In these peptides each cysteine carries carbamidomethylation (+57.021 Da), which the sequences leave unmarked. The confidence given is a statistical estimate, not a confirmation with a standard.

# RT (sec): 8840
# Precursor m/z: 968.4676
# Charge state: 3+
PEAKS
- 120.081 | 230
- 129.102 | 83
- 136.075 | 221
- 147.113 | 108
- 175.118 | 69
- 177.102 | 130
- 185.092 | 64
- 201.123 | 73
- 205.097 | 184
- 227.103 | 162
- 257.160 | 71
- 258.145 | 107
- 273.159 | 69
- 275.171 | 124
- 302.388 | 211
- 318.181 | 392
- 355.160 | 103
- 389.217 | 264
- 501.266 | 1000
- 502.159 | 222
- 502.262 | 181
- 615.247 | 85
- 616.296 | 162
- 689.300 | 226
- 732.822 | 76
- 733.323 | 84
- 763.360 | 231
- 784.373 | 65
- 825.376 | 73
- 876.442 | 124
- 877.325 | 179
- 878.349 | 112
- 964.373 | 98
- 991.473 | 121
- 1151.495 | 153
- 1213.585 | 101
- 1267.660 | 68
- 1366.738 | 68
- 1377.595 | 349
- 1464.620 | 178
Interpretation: GFLAIDGFTQYLLSPECDIFDPEQK
Probability: 0.99
Not ruled out: n/a
Modified residues: only the fixed ones
Chemical formula: C133H195N29O42S
Calculated mass: 2902.3735 Da
Precursor error: +2.6 ppm
Matched intensity: 85%
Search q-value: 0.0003
Neutral mass: 2902.381 Da
Order taken from the database: G1-F2, I5-Y11, P15-E16, P22-E23
Interpreted peaks:
120.081 → imm F
129.102 → y1-H2O
136.075 → imm Y
147.113 → y1
177.102 → a2
185.092 → internal SP
201.123 → internal LS
205.097 → b2
227.103 → internal PE
257.160 → y2-H2O
258.145 → y2-NH3
275.171 → y2
318.181 → b3
355.160 → internal PEQ
389.217 → b4
501.266 → y4
502.159 → internal PECD
502.262 → y4 13C
615.247 → internal PECDI
616.296 → y5
689.300 → y11^2
732.822 → y12^2
733.323 → y12^2 13C
763.360 → y6
876.442 → y7
991.473 → y8
1151.495 → y9
1213.585 → b11
1377.595 → y11
1464.620 → y12

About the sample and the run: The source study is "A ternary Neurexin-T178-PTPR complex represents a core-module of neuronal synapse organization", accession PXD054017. Species in the dataset: Mus musculus and Rattus norvegicus. Experimental condition: material: brain membrane fraction; treatment: none (input membranes); method: Q Exactive HF-X, HCD top25. Protease: trypsin. Fragmented by HCD.